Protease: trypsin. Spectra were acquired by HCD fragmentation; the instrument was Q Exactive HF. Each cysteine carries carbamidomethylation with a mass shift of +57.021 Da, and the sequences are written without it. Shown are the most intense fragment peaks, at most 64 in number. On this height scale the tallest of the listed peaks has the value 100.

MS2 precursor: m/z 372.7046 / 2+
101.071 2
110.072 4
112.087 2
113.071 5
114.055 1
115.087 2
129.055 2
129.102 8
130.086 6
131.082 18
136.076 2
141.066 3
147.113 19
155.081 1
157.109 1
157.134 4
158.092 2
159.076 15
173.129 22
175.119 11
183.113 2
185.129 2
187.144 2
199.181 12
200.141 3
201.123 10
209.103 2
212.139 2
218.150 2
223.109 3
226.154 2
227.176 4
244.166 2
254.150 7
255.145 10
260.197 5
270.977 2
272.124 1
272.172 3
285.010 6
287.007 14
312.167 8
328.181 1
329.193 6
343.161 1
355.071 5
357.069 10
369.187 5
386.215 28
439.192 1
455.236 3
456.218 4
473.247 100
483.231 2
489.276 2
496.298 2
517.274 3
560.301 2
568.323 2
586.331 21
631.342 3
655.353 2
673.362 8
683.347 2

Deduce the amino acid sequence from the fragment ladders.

The precursor, m/z 372.7046 with charge state 2+, has neutral mass 743.395 Da.

The y series is read from the C-terminus and starts from water plus a proton (19.018):
y1 175.119: +156.101 = R
y2 272.172: +97.053 = P
y3 329.193: +57.021 = G
y4 386.215: +57.022 = G
y5 473.247: +87.032 = S
y6 586.331: +113.084 = L/I
y7 673.362: +87.031 = S
From the last y ion up to MH+: 71.04 = A

For the matched peptide, ASISGGPR, the calculated mass is 743.393 Da. The masses do not tell L from I, so that choice is not read from the ladders.

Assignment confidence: very high
Assignments: [(112.09, "immonium R-NH3"), (131.08, "a2"), (141.07, "b2-H2O"), (155.08, "internal GP"), (157.11, "y1-H2O"), (158.09, "y1-NH3"), (159.08, "b2"), (173.13, "internal SI-CO"), (175.12, "y1"), (183.11, "internal SI-H2O"), (201.12, "internal SI"), (244.17, "a3"), (254.15, "b3-H2O"), (255.15, "y2-NH3"), (272.17, "y2"), (312.17, "y3-NH3"), (328.18, "y7-H2O++"), (329.19, "y3"), (369.19, "y4-NH3"), (386.22, "y4"), (455.24, "y5-H2O"), (456.22, "y5-NH3"), (473.25, "y5"), (568.32, "y6-H2O"), (586.33, "y6"), (655.35, "y7-H2O"), (673.36, "y7")]